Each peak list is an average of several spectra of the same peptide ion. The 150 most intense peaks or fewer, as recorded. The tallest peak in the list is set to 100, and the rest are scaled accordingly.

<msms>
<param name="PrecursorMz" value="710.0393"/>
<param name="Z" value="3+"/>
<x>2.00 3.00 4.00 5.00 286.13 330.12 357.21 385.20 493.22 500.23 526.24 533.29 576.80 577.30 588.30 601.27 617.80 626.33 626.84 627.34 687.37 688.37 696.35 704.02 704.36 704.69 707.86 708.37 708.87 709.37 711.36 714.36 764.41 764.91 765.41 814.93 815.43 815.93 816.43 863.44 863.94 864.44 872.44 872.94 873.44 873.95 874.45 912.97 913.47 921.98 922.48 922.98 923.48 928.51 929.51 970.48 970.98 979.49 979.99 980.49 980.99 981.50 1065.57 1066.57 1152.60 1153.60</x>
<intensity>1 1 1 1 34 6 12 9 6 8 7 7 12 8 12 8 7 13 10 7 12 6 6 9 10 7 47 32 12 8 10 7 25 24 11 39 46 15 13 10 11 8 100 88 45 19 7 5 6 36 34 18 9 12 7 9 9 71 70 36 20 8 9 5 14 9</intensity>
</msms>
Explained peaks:
- b3, 286.13
- internal DVD, 330.12
- a4, 357.21
- b4, 385.20
- internal DTLY, 493.22
- b5, 500.23
- y9^2, 533.29
- y10^2, 576.80
- y10^2 13C, 577.30
- y5, 588.30
- b6, 601.27
- y11^2, 626.33
- y11^2 13C, 626.84
- y11^2 13C2, 627.34
- y6, 687.37
- y6 13C, 688.37
- b7-H2O, 696.35
- precursor-H2O^3, 704.02
- precursor-H2O^3 13C, 704.36
- precursor-H2O^3 13C2, 704.69
- y12^2, 707.86
- y12^2 13C, 708.37
- y12^2 13C2, 708.87
- y12^2 13C3, 709.37
- b7, 714.36
- y13^2, 764.41
- y13^2 13C, 764.91
- y13^2 13C2, 765.41
- y14^2, 814.93
- y7, 815.43
- y7 13C, 816.43
- y15-H2O^2, 863.44
- y15-H2O^2 13C, 863.94
- y15-H2O^2 13C2, 864.44
- y15^2, 872.44
- y15^2 13C, 872.94
- y15^2 13C2, 873.44
- y15^2 13C3, 873.95
- y16-H2O^2, 912.97
- y16-H2O^2 13C, 913.47
- y16^2, 921.98
- y16^2 13C, 922.48
- y16^2 13C2, 922.98
- y16^2 13C3, 923.48
- y8, 928.51
- y8 13C, 929.51
- y17-H2O^2, 970.48
- y17-H2O^2 13C, 970.98
- y17^2, 979.49
- y17^2 13C, 979.99
- y17^2 13C2, 980.49
- y17^2 13C3, 980.99
- y9, 1065.57
- y9 13C, 1066.57
- y10, 1152.60
- y10 13C, 1153.60
Match: GLDVDTLYVSHIQVNQAQK
Confidence: 99%
Competing matches: none
Modifications: none
Molecular formula: C93H150N26O31
Explained intensity: 95%
Backbone bonds with an ion: 13 of 18

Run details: Species of origin: Zea mays. For these spectra the fragmentation method was CID.